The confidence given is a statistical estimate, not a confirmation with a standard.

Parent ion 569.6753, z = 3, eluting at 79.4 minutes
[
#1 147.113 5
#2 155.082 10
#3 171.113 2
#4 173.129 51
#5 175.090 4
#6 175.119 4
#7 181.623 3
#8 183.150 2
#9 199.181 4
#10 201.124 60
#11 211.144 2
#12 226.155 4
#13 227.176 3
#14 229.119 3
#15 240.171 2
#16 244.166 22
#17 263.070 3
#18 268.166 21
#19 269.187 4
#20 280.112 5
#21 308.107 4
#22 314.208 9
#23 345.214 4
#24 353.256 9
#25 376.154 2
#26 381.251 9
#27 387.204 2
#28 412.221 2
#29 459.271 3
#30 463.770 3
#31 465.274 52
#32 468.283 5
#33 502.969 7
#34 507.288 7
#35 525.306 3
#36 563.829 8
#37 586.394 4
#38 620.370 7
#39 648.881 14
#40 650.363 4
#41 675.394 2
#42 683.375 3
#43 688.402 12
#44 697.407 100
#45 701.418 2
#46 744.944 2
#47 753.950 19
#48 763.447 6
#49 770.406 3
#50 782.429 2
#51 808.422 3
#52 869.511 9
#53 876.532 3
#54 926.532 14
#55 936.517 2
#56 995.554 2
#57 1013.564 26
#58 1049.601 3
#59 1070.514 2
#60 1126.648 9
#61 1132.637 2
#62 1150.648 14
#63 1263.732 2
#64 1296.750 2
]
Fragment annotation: y14++ (697.407) | b2 (201.124) | y14+++ (465.274) | a2 (173.129) | y10 (1013.564) | y2 (244.166) | internal-LPG (268.166) | y15++ (753.950) | y13++ (648.881) | y9 (926.532) | y14-H2O++ (688.402) | internal-PG (155.082) | b3 (314.208) | y8 (869.511) | internal-LLPG (381.251) | y11 (1126.648) | y11++ (563.829) | y15+++ (502.969) | y10++ (507.288) | y12++ (620.370) | b5 (468.283) | y1 (147.113) | y5 (586.394) | internal-LL-CO (199.181) | y3 (345.214) | y2-H2O (226.155) | internal-PADKL (525.306) | y9++ (463.770) | internal-LL (227.176) | y10-H2O (995.554) | y13 (1296.750) | internal-GL (171.113) | internal-PADK (412.221) | internal-LP (211.144) | y6 (701.418) | internal-LP-CO (183.150) | y15-H2O++ (744.944)
Sequence: SLLPGLLSGPADKLTPK
Assignment confidence: 99%
Modified residues: none; Molecular formula: C78H135N19O23; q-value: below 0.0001; Protein match: Enhancer of mRNA-decapping protein 4 (Edc4, A0A9J7FMR8); Precursor neutral mass: 1706.004 Da; Order not shown by the fragments: S1-L2, P10-A11, K13-L14

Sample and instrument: The sample derives from Cricetulus griseus. The sample: strain: CHO-K1GS (non-antibody producing); material: cell pellet; medium: CD FortiCHO with 4 mM L-glutamine; treatment: cycloheximide before harvest; dose: 100 µg/ml for 5 min; time: 96 h (exponential phase). Protein cleavage by trypsin. Tandem mass spectra were obtained on Orbitrap Eclipse by means of HCD fragmentation.